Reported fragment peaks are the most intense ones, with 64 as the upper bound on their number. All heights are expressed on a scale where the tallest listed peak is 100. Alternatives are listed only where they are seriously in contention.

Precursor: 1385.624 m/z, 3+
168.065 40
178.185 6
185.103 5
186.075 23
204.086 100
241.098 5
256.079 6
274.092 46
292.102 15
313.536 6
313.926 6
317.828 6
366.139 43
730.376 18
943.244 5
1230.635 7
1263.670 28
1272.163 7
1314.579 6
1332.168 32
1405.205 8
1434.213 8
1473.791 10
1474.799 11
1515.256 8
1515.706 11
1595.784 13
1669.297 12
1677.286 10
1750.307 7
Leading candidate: not identified
Observed mass: 4153.850 Da

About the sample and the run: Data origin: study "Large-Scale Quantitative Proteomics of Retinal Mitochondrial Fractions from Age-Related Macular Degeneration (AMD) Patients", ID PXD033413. In terms of species, the sample is from Homo sapiens. The protease here was trypsin. Note that the instrument was Orbitrap Fusion Lumos.